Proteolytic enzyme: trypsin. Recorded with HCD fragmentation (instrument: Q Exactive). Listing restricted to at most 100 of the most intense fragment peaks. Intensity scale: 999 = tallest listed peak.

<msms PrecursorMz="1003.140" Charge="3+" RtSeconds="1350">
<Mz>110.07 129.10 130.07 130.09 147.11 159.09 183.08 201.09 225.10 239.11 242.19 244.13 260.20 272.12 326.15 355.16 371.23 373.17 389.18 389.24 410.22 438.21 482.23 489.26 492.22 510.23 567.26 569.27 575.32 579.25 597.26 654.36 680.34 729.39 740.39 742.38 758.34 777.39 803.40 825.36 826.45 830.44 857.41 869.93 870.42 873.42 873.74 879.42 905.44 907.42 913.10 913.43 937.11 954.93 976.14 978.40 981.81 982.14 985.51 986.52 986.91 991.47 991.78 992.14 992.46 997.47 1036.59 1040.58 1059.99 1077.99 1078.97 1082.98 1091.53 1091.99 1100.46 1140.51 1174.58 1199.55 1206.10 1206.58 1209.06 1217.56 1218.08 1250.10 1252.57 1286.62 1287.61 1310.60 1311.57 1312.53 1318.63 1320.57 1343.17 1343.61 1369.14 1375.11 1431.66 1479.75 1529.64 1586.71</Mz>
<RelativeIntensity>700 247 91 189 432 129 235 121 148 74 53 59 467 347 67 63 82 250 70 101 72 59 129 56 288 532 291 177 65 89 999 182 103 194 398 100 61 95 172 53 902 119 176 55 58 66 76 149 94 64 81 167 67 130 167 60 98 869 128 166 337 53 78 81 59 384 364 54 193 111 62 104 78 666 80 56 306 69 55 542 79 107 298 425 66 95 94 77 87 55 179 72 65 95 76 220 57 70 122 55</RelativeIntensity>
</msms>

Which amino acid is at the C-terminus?
K, lysine.

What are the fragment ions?
| m/z | ion |
|---|---|
| 147.11 | y1+ +K |
| 260.20 | y2+ +I |
| 389.24 | y3+ +E |
| 575.32 | y4+ +W |
| 729.39 | y6+ +PG |
| 826.45 | y7+ +P |
| 1036.59 | y9+ +PL |
| 654.36 | y11++ +RD |
| 1479.75 | y13+ +GD |
| 740.39 | y13++ |
| 201.09 | b2+ +[Acetyl]-SA |
| 272.12 | b3+ +A |
| 373.17 | b4+ +T |
| 510.23 | b5+ +H |
| 597.26 | b6+ +S |
| 825.36 | b8+ +PM |
| 1100.46 | b10+ +M[Oxidation]Q |
| 129.10 | y1-H2O+ |
| 130.09 | y1-NH3+ |
| 242.19 | y2-H2O+ |
| 371.23 | y3-H2O+ |
| 183.08 | b2-H2O+ |
| 355.16 | b4-H2O+ |
| 492.22 | b5-H2O+ |
| 579.25 | b6-H2O+ |
| 1082.98 | b21-NH3++ |
| 244.13 | a3+ |
| 482.23 | a5+ |
| 569.27 | a6+ |
| 981.81 | prec-CH4SO+++ |
| 997.47 | prec-NH3+++ |
| 225.10 | HS internal |
| 239.11 | TH internal |
| 326.15 | THS internal |
| 438.21 | PPGW internal |
| 567.26 | PPGWE internal |
| 680.34 | PPGWEI internal |
| 110.07 | imm. H |
| 159.09 | imm. W |

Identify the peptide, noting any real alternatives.
[Acetyl]-SAATHSPMM[Oxidation]QVASGNGDRDPLPPGWEIK
Match confidence: 90%
Close rivals: [Acetyl]-SAATHSPM[Oxidation]MQVASGNGDRDPLPPGWEIK - 10%

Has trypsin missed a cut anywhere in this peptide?
Yes: after R18 (1 in all).

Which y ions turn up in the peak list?
y1, y2, y3, y4, y6, y7, y9, y11 and y13.

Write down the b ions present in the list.
b2, b3, b4, b5, b6, b8 and b10.

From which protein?
BAG family molecular chaperone regulator 3 (BAG3, O95817), residues 2 to 29.